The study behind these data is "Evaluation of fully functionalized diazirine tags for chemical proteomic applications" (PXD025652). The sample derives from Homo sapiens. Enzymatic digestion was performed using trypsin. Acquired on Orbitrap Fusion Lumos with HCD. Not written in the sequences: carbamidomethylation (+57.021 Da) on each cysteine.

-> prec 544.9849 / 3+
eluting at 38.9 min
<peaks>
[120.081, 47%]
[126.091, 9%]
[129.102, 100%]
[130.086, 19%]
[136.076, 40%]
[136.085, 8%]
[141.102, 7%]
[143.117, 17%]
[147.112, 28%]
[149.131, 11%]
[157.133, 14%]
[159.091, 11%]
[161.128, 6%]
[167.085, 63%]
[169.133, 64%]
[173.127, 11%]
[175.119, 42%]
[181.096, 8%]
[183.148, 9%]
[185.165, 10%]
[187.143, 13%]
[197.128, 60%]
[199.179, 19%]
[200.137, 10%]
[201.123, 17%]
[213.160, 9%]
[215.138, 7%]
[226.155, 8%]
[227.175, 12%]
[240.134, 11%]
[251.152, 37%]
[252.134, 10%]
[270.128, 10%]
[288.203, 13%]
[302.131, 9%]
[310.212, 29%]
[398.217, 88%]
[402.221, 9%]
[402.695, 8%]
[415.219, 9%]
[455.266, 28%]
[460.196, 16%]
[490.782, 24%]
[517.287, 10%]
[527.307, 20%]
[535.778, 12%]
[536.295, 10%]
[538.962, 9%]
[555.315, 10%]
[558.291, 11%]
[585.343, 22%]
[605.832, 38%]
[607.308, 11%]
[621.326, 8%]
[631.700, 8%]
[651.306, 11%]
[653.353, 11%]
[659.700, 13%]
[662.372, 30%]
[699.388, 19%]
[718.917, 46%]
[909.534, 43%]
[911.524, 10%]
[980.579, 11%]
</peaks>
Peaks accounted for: 175.119: y1, 585.343: y5, 699.388: y6, 909.534: y8, 455.266: y8^2, 980.579: y9, 490.782: y9^2, 555.315: y10^2, 605.832: y11^2, 662.372: y12^2, 718.917: y13^2, 197.128: b2, 310.212: b3, 169.133: a2, 415.219: int LTEA
Peptide call: PVLLTEAPLNPKANR (0.99)
Modified residues: none; Elemental formula: C73H125N21O21; Monoisotopic mass: 1631.9359 Da; Precursor mass error: -1.8 ppm; Explained intensity: 35%; Bonds covered: 9 of 14; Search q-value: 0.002